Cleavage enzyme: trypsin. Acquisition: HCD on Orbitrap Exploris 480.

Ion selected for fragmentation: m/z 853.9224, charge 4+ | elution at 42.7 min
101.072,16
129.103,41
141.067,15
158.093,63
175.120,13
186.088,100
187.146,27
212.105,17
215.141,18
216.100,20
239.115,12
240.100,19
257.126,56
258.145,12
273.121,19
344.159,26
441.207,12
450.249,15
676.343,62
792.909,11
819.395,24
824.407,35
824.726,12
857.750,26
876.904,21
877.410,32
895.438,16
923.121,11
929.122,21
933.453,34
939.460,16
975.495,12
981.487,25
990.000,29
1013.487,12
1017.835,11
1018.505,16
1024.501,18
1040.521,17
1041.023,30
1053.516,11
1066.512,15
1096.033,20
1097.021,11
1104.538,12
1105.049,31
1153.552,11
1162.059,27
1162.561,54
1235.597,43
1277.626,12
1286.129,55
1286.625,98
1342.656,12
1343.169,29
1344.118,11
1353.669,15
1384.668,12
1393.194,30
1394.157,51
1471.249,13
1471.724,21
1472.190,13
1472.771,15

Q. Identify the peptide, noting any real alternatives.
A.
- NAASQGVTLTFDQTLIDHFAEEGYKPEFGAR: confident

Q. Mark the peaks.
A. y1 (175.12), y4 (450.25), y6 (676.34), y9 (1024.50), y10 (1153.55), y12 (1353.67), y14 2+ (819.40), y15 2+ (876.90), y16 2+ (933.45), y17 2+ (990.00), y18 2+ (1040.52), y19 2+ (1104.54), y20 2+ (1162.06), y21 2+ (1235.60), y22 2+ (1286.13), y22 3+ (857.75), y23 2+ (1342.66), y23 3+ (895.44), y24 2+ (1393.19), y24 3+ (929.12), y26 2+ (1471.25), b2 (186.09), b3 (257.13), b4 (344.16), y17-NH3 2+ (981.49), y19-NH3 2+ (1096.03), y22-NH3 2+ (1277.63), y24-NH3 2+ (1384.67), b3-H2O (239.12), b3-NH3 (240.10), a2 (158.09), int(TL-CO) (187.15), int(TL) (215.14), int(SQ) (216.10), int(GVT) (258.15), int(SQG) (273.12), imm. Q (101.07), y15 2+ isotope (877.41), y18 2+ isotope (1041.02), y20 2+ isotope (1162.56), y22 2+ isotope (1286.63), y23 2+ isotope (1343.17)

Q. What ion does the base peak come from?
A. Peak m/z 186.088 -> b2: the first 2 residues (NA), charge 1+.